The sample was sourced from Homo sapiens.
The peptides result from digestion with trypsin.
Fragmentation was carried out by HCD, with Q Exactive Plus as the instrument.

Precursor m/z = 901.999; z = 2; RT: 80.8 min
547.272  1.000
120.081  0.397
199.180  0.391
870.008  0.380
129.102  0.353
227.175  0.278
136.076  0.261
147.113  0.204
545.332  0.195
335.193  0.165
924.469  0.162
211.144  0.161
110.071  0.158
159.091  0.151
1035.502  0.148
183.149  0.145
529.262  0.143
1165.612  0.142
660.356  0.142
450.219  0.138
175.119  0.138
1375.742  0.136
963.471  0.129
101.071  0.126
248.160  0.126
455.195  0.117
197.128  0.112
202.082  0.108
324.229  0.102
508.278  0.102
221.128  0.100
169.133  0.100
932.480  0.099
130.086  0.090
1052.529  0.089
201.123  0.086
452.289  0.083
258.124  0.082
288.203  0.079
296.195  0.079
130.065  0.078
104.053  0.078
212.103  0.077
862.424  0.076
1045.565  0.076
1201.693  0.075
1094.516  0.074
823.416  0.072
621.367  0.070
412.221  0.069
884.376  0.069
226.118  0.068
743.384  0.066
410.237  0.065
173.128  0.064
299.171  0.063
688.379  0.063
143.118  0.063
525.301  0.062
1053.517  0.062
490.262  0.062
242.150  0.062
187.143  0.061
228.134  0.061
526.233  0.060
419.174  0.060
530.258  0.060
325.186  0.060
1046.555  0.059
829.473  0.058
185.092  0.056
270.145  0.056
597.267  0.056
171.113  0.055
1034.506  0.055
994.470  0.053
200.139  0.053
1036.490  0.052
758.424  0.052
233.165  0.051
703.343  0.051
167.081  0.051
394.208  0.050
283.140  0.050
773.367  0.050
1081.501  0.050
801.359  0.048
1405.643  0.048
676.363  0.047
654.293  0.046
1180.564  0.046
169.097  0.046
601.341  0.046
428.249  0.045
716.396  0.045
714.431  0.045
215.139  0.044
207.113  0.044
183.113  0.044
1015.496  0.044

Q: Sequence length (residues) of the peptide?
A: It has 16 residues.

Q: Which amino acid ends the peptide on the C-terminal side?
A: The residue is lysine (K).

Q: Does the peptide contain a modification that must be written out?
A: Yes. Present: deamidation on N13.

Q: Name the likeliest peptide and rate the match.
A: LLSNPLLQTYLPN[+0.9840]STK
Match probability: 99%

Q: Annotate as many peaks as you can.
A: {"y5": 547.272, "a2": 199.180, "y1-18": 129.102, "b2": 227.175, "imm(Y)": 136.076, "y1": 147.113, "y3": 335.193, "y8": 924.469, "y9-17": 1035.502, "y5-18": 529.262, "y10": 1165.612, "y6": 660.356, "y4": 450.219, "y12": 1375.742, "imm(Q)": 101.071, "y2": 248.160, "internal PLL": 324.229, "b5-17": 508.278, "y1-17": 130.086, "y9": 1052.529, "internal PLLQ": 452.289, "b3-18": 296.195, "y7": 823.416, "b6-17": 621.367, "internal LSNP": 412.221, "b4-18": 410.237, "y12^2": 688.379, "b5": 525.301, "internal NPL": 325.186, "y9-18": 1034.506, "b4": 428.249, "internal PLLQTY": 716.396}